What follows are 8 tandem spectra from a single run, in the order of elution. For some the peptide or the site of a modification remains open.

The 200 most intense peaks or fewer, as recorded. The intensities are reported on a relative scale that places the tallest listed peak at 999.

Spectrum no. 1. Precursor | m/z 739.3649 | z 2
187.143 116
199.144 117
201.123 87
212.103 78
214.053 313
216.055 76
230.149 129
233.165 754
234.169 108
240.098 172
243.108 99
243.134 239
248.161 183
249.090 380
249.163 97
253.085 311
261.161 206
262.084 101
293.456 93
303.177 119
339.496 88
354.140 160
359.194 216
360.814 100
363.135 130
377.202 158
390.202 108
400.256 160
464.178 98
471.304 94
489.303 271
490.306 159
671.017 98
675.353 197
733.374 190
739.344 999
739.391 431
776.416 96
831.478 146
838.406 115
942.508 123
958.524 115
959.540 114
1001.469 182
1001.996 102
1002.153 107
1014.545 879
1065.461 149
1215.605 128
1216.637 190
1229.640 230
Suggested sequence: no reliable match

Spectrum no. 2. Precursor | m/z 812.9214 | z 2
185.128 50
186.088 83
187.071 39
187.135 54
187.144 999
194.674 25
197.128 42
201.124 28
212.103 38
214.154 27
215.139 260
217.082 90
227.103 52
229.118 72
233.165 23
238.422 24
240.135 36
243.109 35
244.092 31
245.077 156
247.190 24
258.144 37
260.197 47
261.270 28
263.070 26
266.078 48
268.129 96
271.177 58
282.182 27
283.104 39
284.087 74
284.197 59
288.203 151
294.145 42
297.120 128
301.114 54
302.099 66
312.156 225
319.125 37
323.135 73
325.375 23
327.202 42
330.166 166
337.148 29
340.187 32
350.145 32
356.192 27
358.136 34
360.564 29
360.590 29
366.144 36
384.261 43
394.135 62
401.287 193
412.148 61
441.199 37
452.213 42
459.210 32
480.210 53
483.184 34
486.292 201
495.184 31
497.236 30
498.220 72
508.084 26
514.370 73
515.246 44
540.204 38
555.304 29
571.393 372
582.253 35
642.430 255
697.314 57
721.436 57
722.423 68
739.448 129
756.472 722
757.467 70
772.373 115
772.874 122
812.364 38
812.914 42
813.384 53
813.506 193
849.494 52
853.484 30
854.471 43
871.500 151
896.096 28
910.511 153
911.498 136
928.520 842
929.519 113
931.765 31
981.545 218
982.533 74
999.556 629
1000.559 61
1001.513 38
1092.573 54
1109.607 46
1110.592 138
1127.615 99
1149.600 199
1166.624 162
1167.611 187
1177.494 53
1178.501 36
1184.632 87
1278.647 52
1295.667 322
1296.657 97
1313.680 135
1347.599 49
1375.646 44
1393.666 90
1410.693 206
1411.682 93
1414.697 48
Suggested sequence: no reliable match

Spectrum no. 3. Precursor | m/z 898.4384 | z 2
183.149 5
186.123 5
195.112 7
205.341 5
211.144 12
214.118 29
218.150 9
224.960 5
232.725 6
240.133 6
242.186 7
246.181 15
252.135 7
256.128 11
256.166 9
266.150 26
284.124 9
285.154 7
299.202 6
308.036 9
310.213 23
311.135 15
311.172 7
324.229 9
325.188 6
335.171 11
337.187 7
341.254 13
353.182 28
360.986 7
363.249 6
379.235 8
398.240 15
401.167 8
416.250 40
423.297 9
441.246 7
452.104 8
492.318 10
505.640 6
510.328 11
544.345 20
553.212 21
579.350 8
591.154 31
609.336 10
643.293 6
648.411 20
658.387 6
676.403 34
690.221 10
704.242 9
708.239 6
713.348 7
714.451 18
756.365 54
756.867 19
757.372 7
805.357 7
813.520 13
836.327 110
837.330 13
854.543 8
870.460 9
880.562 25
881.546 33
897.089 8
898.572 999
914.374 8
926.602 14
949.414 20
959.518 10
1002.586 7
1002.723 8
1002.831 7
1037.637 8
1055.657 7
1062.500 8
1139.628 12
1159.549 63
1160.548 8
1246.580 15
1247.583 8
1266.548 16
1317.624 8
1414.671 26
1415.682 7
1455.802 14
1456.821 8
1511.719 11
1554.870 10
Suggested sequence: no confident match

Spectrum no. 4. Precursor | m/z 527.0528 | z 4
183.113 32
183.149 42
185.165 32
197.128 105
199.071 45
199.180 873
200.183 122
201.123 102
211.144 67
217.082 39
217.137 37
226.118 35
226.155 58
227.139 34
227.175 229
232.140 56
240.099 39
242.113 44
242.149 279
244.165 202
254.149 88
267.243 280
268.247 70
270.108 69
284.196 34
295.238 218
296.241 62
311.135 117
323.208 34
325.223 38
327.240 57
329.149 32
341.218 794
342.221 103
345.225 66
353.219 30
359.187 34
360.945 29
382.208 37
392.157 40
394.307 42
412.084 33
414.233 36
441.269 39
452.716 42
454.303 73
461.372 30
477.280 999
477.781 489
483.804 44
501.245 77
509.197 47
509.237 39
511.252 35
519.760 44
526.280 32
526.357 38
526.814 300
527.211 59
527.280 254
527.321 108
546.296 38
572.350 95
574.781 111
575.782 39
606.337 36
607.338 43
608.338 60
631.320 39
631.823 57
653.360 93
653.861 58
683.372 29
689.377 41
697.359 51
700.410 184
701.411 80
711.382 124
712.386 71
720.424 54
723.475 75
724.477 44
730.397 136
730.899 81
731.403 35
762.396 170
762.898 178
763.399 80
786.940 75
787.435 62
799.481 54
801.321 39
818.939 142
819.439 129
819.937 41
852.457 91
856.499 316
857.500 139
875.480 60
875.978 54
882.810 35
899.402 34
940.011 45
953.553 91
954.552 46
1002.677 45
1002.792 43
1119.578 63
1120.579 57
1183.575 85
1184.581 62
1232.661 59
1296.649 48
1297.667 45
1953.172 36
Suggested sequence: no confident match

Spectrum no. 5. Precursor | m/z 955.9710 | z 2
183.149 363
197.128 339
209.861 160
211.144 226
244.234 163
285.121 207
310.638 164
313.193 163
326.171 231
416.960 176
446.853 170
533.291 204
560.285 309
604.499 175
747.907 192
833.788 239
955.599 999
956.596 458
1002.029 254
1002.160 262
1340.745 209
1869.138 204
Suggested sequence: not identified

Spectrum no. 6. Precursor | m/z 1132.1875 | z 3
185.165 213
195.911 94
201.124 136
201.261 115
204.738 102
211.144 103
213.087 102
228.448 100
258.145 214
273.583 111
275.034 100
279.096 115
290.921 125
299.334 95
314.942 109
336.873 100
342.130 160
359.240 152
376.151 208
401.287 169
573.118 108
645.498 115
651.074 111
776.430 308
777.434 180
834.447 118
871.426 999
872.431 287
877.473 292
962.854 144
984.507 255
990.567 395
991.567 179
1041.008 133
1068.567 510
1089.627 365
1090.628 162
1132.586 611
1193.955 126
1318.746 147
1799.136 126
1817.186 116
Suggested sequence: not identified

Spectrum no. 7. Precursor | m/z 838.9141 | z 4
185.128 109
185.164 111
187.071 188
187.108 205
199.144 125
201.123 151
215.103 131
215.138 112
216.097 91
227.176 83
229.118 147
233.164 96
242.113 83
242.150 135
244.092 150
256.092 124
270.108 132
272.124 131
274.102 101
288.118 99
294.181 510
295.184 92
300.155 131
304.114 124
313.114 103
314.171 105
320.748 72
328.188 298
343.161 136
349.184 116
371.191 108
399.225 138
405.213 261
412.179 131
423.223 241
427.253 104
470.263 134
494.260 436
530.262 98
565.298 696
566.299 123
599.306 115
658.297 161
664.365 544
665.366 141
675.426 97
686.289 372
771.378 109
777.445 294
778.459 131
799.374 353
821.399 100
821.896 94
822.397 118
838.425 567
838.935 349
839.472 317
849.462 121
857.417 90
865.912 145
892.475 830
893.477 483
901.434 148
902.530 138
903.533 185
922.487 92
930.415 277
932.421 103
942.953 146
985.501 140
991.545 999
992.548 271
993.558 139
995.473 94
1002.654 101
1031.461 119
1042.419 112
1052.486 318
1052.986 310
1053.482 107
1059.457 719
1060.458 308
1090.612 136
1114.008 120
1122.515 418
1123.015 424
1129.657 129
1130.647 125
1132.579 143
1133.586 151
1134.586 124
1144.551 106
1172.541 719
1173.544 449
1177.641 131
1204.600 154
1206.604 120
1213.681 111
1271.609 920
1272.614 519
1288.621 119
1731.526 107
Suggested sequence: unknown

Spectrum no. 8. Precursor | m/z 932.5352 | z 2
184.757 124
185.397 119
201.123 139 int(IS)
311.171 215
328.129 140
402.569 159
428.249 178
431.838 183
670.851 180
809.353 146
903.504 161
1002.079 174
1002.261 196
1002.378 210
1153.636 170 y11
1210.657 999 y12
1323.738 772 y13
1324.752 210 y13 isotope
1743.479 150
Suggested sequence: GLISAVIGGFLISFLGGSR (low)

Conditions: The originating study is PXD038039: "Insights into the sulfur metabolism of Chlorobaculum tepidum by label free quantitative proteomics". The origin of the sample is Chlorobaculum tepidum TLS. Lysis in S-TRAP buffer, TCEP/IAA, S-TRAP digestion, C18 desalting; nanoLC (C18, 45 min gradient for globules, 180 min for cells) on Orbitrap Fusion Lumos, DDA, HCD. The sample: material: whole cell lysate; time: 20 hours post incubation. Digest: trypsin. Which fragmentation method? HCD.